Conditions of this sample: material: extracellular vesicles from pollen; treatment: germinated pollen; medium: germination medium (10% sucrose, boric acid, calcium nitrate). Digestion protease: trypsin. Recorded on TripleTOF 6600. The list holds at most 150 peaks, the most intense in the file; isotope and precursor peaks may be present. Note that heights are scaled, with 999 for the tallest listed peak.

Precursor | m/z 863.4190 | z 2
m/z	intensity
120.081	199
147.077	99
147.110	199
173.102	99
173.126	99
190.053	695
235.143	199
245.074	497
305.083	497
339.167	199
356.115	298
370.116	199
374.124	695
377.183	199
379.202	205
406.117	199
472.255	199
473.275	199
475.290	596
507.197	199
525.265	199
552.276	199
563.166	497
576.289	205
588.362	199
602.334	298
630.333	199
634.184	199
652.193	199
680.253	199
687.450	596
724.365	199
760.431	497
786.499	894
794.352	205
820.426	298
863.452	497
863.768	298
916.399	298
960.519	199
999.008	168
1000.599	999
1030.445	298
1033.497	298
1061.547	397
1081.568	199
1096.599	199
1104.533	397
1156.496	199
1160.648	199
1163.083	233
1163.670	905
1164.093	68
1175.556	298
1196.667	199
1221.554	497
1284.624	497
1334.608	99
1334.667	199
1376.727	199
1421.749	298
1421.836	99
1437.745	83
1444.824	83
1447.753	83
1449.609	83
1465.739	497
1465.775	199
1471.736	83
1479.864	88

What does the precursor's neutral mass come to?
1724.823 Da, which is the difference m/z − 1.00728 multiplied by 2.

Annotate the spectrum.
147.11 y1 +K, 475.29 y5, 588.36 y6 +L, 687.45 y7 +V, 786.50 y8 +V, 1000.60 y10 +DV, 1163.67 y11 +Y, 1421.75 y13 +EE, 190.05 b1 +[Acetyl]-M[Oxidation], 305.08 b2 +D, 563.17 b4 +EE

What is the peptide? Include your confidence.
[Acetyl]-M[Oxidation]DEEYDVVVLGTGLK - confident, 99%